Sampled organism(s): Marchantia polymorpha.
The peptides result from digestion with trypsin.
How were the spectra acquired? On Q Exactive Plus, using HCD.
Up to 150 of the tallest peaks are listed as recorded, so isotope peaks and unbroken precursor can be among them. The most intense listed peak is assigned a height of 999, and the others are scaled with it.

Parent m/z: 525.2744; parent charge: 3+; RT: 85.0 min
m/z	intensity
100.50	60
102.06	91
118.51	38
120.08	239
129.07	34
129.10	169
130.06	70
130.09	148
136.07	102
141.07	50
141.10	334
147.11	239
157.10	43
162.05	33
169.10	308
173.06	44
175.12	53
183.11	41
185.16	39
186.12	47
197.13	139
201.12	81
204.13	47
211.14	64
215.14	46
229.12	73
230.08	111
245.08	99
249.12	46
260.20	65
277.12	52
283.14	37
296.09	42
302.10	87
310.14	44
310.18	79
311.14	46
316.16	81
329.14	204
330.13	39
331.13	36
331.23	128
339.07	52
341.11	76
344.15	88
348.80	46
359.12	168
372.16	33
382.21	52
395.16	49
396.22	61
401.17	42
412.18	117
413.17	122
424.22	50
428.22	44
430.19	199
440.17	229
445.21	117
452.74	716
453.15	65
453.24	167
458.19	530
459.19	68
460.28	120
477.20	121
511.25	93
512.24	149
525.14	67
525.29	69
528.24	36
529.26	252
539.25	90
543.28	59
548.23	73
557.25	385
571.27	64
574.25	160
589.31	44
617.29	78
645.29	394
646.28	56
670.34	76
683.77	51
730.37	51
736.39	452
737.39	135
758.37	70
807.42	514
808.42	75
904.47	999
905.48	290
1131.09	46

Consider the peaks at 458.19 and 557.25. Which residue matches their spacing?
A gap of 99.06 fits valine (V), residue mass 99.07.

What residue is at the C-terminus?
K = lysine.

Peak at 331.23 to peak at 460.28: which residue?
The spacing of 129.05 matches glutamate (E), whose residue mass is 129.04.

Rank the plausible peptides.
{"VGGDEVIPAFEEAIK": "confident"}

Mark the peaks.
imm. E 102.06, imm. F 120.08, a2+ 129.10, y1-NH3+ 130.09, internal-PA-CO 141.10, y1+ 147.11, b2+ 157.10, internal-PA 169.10, internal-GD 173.06, a3+ 186.12, internal-EV-CO 201.12, internal-IP 211.14, internal-EV 229.12, internal-GGD 230.08, internal-DE 245.08, internal-FE-CO 249.12, y2+ 260.20, internal-FE 277.12, internal-GDE 302.10, b4-H2O+ 311.14, internal-PAF 316.16, b4+ 329.14, internal-EEA 330.13, y3+ 331.23, internal-DEV 344.15, internal-GGDE 359.12, internal-GDEV 401.17, a5+ 430.19, b5-H2O+ 440.17, internal-PAFE 445.21, y8++ 452.74, y8++ isotope 453.24, b5+ 458.19, b5+ isotope 459.19, y4+ 460.28, internal-AFEE 477.20, a6+ 529.26, b6-H2O+ 539.25, b6+ 557.25, internal-PAFEE 574.25, y5+ 589.31, internal-PAFEEA 645.29, b7+ 670.34, y6+ 736.39, y6+ isotope 737.39, y7+ 807.42, y7+ isotope 808.42, y8+ 904.47, y8+ isotope 905.48

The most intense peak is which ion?
That's y8+ at m/z 904.47, in other words the last 8 residues (PAFEEAIK), charge 1+.

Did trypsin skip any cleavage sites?
Missed sites: 0.